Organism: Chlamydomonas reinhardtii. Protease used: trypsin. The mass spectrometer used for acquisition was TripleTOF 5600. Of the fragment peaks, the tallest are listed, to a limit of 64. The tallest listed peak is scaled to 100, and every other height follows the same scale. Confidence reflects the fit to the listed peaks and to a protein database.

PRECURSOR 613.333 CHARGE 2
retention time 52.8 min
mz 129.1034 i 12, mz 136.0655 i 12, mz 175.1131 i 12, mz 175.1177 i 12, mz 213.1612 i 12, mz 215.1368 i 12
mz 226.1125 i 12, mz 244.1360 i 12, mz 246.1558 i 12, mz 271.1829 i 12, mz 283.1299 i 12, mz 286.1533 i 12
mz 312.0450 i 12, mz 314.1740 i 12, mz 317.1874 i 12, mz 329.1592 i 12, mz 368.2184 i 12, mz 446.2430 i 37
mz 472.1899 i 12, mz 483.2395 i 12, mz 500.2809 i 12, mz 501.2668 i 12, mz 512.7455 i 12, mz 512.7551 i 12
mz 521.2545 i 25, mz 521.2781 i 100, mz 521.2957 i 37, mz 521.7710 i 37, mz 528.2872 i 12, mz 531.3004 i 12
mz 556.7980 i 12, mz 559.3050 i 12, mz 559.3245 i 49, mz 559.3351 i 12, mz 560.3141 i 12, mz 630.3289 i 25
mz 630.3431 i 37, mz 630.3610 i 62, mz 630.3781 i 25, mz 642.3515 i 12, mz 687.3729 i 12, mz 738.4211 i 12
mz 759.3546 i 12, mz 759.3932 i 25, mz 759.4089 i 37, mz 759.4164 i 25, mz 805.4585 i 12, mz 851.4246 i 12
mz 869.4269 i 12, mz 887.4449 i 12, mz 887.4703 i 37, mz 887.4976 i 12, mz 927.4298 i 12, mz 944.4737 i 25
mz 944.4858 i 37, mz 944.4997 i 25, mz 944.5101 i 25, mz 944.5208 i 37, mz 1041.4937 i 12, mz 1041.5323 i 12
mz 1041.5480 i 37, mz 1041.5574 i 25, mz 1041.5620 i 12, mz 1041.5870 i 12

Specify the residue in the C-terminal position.
R = arginine.

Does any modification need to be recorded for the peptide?
No, nothing to report.

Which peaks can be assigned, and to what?
ion	m/z
y1 +R	175.1177
y2 +A	246.1558
y3 +A	317.1874
y4 +E	446.2430
y5 +L	559.3245
y6 +A	630.3610
y7 +E	759.3932
y8 +Q	887.4703
y9 +G	944.4737
y10 +P	1041.5323
y10²⁺	521.2781
y11²⁺ +A	556.7980
y10-NH3²⁺	512.7551
EAL internal	314.1740

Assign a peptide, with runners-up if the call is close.
LAPGQEALEAAR
P(correct): 99%

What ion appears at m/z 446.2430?
That's y4 at m/z 446.2430, in other words the last 4 residues (EAAR), charge 1+.

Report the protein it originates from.
Dolichyl-diphosphooligosaccharide--protein glycosyltransferase subunit 1 (CHLRE_12g523300v5, A0A2K3D477), residues 576 to 587.

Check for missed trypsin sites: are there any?
Zero.